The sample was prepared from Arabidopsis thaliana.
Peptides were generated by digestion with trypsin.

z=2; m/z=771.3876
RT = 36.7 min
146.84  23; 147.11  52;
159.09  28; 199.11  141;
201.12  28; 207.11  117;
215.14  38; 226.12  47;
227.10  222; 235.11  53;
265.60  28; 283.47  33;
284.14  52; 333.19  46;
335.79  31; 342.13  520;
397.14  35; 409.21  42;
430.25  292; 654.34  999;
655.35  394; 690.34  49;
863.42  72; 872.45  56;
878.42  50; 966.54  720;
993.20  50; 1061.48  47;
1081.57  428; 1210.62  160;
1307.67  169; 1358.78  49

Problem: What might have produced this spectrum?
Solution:
* YAPEDPTLPQPWK 99%

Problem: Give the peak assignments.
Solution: [(147.11, "y1"), (159.09, "imm. W"), (199.11, "internal PT"), (207.11, "a2"), (215.14, "internal TL"), (226.12, "internal PQ"), (227.10, "internal PE"), (235.11, "b2"), (284.14, "internal PW"), (333.19, "y2"), (342.13, "internal PED"), (430.25, "y3"), (654.34, "y11^2+"), (655.35, "y5"), (966.54, "y8"), (1081.57, "y9"), (1210.62, "y10"), (1307.67, "y11")]

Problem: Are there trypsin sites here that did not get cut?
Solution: The peptide contains none.